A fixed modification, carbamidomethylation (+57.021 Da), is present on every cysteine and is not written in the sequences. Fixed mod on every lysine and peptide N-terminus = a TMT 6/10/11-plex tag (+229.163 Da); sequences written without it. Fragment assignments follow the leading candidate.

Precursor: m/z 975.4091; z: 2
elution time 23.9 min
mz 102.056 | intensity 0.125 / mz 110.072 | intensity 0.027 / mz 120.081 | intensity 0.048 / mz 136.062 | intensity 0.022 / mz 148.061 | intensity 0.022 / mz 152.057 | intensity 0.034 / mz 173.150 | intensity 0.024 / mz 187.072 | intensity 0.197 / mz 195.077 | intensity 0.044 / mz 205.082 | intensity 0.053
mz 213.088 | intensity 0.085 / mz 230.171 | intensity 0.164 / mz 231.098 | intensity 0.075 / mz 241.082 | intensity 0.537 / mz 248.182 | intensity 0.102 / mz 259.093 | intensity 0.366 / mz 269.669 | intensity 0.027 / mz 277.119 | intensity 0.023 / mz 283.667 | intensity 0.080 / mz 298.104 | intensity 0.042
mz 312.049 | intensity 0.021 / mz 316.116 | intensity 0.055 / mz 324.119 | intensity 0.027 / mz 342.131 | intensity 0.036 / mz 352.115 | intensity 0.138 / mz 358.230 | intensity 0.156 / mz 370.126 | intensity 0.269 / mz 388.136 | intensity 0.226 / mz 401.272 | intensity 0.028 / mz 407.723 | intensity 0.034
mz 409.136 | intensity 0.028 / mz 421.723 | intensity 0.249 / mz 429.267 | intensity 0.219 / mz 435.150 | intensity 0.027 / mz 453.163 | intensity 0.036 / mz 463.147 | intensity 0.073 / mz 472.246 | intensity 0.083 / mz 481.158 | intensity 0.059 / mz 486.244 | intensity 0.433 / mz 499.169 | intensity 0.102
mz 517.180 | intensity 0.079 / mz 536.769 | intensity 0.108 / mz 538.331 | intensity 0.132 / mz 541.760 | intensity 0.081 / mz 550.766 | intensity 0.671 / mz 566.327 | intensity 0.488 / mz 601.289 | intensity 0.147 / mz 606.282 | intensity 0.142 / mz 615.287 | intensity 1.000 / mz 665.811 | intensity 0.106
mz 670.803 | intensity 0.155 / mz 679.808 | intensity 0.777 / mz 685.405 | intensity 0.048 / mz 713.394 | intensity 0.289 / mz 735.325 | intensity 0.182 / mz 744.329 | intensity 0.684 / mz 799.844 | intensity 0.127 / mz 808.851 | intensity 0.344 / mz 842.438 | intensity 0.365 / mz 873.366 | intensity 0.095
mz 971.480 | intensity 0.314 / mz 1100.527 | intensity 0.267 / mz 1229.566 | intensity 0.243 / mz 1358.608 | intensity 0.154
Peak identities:
615.287: b8++
679.808: b9++
744.329: b10++
550.766: b7++
241.082: int. EE-H2O
566.327: b3
259.093: int. EE
842.438: b5
808.851: b11++
971.480: b6
713.394: b4
370.126: int. EEE-H2O
1100.527: b7
1229.566: b8
388.136: int. EEE
429.267: b2
187.072: y2-H2O
735.325: b10-H2O++
230.171: tag ion
358.230: b1
670.803: b9-H2O++
1358.608: b9
606.282: b8-H2O++
538.331: a3
799.844: b11-H2O++
102.056: imm(E)
873.366: b12++
541.760: b7-H2O++
517.180: int. EEEE
231.098: int. EE-CO
316.116: y3-H2O
205.082: y2
685.405: a4
120.081: imm(F)
401.272: a2
110.072: imm(H)
277.119: int. FE
Assignment: QAHFEEEEEEEEEG
Confidence: 0.99
Runners-up: none found
PTMs: only the fixed ones; Chemical formula: C78[13C]4H117N18[15N]O36; Intensity explained: 81%; Bonds covered: 12 of 13; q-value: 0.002; Protein match: NAD kinase (NADK, O95544); Residues: 433-446; Neutral mass: 1948.804 Da; Residues whose order the peaks leave open: E13-G14

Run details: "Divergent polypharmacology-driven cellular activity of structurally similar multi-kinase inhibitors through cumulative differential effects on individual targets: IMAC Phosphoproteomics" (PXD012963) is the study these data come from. Sampled organism(s): Homo sapiens. The study compares two structurally related multi-kinase inhibitors, foretinib and cabozantinib, in lung cancer cells to explain their different anticancer activity. This dataset holds IMAC phosphoproteomics of H1155 cells treated with either drug or DMSO in duplicate, with all six samples combined in one TMT 6-plex pool and split into fractions. Conditions of this sample: strain: NCI-H1155; material: cells; health: lung cancer cell line; dose: 1 µM; time: 3 h; extract: IMAC phosphopeptide enrichment; tmt channels: DMSO vehicle, foretinib, cabozantinib (duplicates each). The peptides result from digestion with trypsin. For these measurements the instrument was Q Exactive.